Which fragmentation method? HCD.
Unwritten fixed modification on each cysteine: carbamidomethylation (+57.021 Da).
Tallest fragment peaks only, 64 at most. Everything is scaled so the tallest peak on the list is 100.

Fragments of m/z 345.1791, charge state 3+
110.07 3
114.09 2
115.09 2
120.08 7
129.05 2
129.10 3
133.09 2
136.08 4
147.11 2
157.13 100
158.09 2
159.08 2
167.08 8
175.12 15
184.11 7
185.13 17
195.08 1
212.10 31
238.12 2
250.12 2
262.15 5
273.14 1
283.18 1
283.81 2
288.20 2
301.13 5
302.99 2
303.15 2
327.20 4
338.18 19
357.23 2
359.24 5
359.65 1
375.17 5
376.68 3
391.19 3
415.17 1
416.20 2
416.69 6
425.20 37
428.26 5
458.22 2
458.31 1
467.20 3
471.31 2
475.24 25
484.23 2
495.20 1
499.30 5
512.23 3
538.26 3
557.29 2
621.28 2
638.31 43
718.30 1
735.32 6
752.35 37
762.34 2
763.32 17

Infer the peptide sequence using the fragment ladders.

Taking the precursor at m/z 345.1791 with its charge of 3+, we get a neutral mass of 1032.515 Da.

The y ions, taken from the C-terminus, build up from water plus a proton (19.018):
y1 175.12: +156.10 = R
y2 338.18: +163.06 = Y
y3 475.24: +137.06 = H
y4 638.31: +163.07 = Y
y5 752.35: +114.04 = N
Final y -> MH+: 281.17 = a gap of unknown composition

That gives [281.17]NYHYR; these steps do not settle the rest.

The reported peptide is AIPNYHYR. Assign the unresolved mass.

Gap 281.17 -> AIP (281.174)
Total: 1032.514 Da calculated, 1032.515 Da from the precursor.

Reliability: 99%
Interpreted peaks: a2 (157.13), y4 (638.31), y5 (752.35), y6(2+) (425.20), internal-PN (212.10), y3 (475.24), y2 (338.18), b2 (185.13), y1 (175.12), internal-PN-CO (184.11), y5-NH3 (735.32), y6-NH3(2+) (416.69), internal-PNY (375.17), internal-YH (301.13), imm(Y) (136.08), imm(H) (110.07), y5(2+) (376.68), internal-PNYH (512.23), y6(3+) (283.81), y4-NH3 (621.28), y1-NH3 (158.09), y3(2+) (238.12), y3-NH3 (458.22), internal-YH-CO (273.14), internal-NYH (415.17)